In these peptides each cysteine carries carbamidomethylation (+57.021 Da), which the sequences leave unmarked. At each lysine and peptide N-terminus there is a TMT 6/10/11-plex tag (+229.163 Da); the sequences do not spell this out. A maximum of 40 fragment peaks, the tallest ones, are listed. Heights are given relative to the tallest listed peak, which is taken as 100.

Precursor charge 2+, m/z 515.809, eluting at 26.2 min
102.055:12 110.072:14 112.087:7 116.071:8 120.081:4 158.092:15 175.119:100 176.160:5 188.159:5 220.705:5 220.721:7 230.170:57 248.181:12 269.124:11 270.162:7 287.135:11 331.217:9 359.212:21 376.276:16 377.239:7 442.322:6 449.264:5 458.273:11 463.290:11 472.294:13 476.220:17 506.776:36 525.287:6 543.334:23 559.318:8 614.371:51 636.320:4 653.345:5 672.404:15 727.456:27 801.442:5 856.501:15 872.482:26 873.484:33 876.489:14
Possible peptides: {"ELAALER": "99%"}
Molecular formula: C42[13C]4H80N11[15N]O14
Bonds covered: 6 of 6
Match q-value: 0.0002
Order not fixed by the main ion series: none
Peak assignments: {"imm(E)": 102.055, "imm(R-NH3)": 112.087, "y_1-NH3": 158.092, "y_1": 175.119, "tag ion": 230.170, "y_2-NH3": 287.135, "a_1": 331.217, "b_1": 359.212, "b_2": 472.294, "b_3": 543.334, "y_5": 559.318, "b_4": 614.371, "y_6": 672.404, "b_5": 727.456, "b_6": 856.501}

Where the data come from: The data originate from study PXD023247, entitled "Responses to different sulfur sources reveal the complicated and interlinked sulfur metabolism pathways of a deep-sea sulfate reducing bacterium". The sample comes from Oceanidesulfovibrio marinus. Conditions of this sample: run type: fraction series; strain: CS1; material: cells. Protease used: trypsin. The spectra come from Q Exactive Plus, and fragmentation was by HCD.